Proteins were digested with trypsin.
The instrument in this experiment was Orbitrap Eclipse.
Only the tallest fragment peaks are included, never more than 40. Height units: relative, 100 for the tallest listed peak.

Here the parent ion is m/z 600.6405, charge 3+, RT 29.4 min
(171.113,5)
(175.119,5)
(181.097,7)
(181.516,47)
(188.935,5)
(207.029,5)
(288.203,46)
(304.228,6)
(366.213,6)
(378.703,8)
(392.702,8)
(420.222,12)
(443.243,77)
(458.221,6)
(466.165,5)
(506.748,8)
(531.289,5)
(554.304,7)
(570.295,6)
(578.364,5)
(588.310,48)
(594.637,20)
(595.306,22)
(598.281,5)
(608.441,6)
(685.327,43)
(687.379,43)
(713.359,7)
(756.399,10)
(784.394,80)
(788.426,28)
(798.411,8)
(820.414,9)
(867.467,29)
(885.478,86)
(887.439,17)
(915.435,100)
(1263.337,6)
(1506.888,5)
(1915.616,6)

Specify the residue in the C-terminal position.
Arginine, i.e. R.

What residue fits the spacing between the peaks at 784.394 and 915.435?
It works out to 131.041, which fits methionine (M) (residue mass 131.040).

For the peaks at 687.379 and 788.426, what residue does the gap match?
The gap comes to 101.047. The residue that fits is threonine (T), residue mass 101.048.

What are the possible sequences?
AAAERGEVMPTVGQDLR (confidence 0.99)

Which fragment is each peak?
175.119 y1; 288.203 y2; 531.289 y4; 588.310 y5; 687.379 y6; 788.426 y7; 885.478 y8; 443.243 y8^2+; 685.327 b7; 784.394 b8; 392.702 b8^2+; 915.435 b9; 458.221 b9^2+; 506.748 b10^2+; 570.295 y5-H2O; 867.467 y8-H2O; 820.414 y15-H2O^2+; 756.399 a8; 887.439 a9; 594.637 p-H2O^3+; 598.281 int(PTVGQD)